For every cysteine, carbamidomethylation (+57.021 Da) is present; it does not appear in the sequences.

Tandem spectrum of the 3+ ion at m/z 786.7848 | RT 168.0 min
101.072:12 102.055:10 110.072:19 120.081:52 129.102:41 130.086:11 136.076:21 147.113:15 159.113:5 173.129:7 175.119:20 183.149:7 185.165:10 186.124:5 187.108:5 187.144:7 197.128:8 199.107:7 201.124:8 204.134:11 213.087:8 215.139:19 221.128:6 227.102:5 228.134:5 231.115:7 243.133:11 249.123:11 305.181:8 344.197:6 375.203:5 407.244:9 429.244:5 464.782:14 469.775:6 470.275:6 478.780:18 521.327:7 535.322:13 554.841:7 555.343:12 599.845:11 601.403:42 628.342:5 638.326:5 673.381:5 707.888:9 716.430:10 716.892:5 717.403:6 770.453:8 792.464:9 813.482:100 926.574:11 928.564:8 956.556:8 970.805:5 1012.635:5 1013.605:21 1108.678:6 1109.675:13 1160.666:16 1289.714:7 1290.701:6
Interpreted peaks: y1 175.119, y5 601.403, y6 716.430, y7 813.482, y7^2+ 407.244, y8 926.574, y9 1013.605, y10 1160.666, y11 1289.714, b6 770.453, b7^2+ 429.244, b8 956.556, b8^2+ 478.780, b9^2+ 535.322, b10^2+ 599.845, b11^2+ 673.381, b12^2+ 716.892, b8-H2O^2+ 469.775, b12-H2O^2+ 707.888, a8 928.564, int. SV-CO 159.113, int. SI-CO 173.129, int. SV 187.108, int. SI 201.124, int. PD 213.087, int. IE-CO 215.139, int. IE 243.133, immonium E 102.055, immonium F 120.081, b8-H2O^2+ iso1 470.275
Shortlist:
* RKEKLDSVIEFSIPDSLLIR, confident, 99%
PTMs: none
Chemical formula: C106H180N28O32
Calculated mass: 2357.3318 Da
Error: +0.3 ppm
Stretches of unproven order: R1-D6, S16-I19

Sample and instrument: The sample comes from Homo sapiens. Sample details: material: peripheral blood mononuclear cells; treatment: inflammatory stimulation plus dexamethasone; extract: cytoplasmic proteins. Peptides were generated by digestion with trypsin. Precursor fragmentation: HCD.